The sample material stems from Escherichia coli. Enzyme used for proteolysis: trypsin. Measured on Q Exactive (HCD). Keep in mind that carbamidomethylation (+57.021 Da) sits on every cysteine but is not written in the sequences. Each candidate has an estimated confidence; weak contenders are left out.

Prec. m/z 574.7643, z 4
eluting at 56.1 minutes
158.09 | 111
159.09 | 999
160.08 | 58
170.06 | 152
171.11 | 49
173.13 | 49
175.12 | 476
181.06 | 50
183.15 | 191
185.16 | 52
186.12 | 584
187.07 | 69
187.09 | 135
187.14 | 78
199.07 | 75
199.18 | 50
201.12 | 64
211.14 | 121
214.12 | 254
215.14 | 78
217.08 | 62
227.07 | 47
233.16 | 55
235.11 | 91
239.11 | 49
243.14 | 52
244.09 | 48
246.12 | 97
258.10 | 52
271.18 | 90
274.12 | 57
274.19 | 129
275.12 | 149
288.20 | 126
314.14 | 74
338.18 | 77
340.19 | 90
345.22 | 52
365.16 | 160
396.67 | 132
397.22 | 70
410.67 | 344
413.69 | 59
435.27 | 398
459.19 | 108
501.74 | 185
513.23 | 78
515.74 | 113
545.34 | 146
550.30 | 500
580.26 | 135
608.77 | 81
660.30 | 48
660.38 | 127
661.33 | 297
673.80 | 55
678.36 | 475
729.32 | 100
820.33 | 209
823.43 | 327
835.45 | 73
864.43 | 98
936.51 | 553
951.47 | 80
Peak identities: 175.12 is y1; 288.20 is y2; 435.27 is y3; 550.30 is y4; 678.36 is y5; 864.43 is y6; 951.47 is y7; 275.12 is b2; 513.23 is b4; 660.30 is b5; 820.33 is b6; 410.67 is b6^2+; 459.19 is b7^2+; 515.74 is b8^2+; 580.26 is b9^2+; 608.77 is b10^2+; 158.09 is y1-NH3; 271.18 is y2-NH3; 661.33 is y5-NH3; 183.15 is internal PL-CO; 187.07 is internal EG; 199.07 is internal ES-H2O; 211.14 is internal PL; 215.14 is internal LE-CO; 217.08 is internal ES; 239.11 is internal HT; 243.14 is internal LE; 244.09 is internal QD; 340.19 is internal PLE; 159.09 is immonium W
Peptide candidates:
1) HHTHFCPLEGESWQDFLR (almost certain)
Modifications: only the fixed ones
Mass error: +0.1 ppm
Share of listed intensity explained: 57%
Backbone bonds with an ion: 15 of 17
Protein match: Tetracycline repressor protein (tetR, F2WK53)
Location: 63-80
Observed mass: 2295.028 Da
Order not shown by the fragments: T3-H4